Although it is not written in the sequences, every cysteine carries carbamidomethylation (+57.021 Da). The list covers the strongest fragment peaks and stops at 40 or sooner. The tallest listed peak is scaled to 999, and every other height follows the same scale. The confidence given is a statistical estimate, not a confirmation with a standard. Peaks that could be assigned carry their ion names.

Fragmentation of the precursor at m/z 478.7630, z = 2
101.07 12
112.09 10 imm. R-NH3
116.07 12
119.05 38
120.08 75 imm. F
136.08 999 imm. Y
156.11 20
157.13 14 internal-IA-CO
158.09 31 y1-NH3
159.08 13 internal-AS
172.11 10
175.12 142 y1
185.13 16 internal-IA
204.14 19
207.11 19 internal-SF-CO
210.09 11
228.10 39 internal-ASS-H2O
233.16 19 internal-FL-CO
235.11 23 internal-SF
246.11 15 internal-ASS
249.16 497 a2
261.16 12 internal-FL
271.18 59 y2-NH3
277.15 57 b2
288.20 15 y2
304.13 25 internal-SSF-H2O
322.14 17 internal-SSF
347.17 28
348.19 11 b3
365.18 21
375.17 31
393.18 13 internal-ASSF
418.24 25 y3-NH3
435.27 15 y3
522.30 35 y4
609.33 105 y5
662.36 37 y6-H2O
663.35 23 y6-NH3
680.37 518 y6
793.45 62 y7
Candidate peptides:
1. YIASSFLR - 0.99
Chemical formula: C45H69N11O12
Explained intensity: 94%
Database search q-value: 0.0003

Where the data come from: The specimen is from Rattus norvegicus. Recorded for this sample: method: nanoLC-MS/MS, data-dependent acquisition, label-free. Digested with trypsin.